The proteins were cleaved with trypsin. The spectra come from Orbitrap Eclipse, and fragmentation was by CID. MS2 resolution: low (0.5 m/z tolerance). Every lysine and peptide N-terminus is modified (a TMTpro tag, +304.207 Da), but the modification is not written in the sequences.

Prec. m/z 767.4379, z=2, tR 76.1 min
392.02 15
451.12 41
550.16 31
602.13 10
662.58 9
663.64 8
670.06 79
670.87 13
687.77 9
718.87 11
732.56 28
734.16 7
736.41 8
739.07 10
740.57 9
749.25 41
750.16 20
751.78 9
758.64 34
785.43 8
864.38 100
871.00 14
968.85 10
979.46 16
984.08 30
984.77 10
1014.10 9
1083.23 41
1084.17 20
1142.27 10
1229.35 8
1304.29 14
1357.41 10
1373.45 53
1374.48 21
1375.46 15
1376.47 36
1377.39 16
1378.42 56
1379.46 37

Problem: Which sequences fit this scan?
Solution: {"SYDNSIVK": "confident, 99%"}

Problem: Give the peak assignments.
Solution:
392.02,b1
451.12,y1
550.16,y2
670.06,b3
670.87,b3 iso1
758.64,parent-H2O^2
864.38,y5
871.00,b5
979.46,y6
984.08,b6
1083.23,b7
1084.17,b7 iso1
1142.27,y7

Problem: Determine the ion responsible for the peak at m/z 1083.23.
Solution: Ion: b7. m/z: 1083.23. Corresponds to the first 7 residues (SYDNSIV), charge 1+.

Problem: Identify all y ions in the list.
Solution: y1, y2, y5, y6 and y7.

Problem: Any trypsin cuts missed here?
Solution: No missed sites.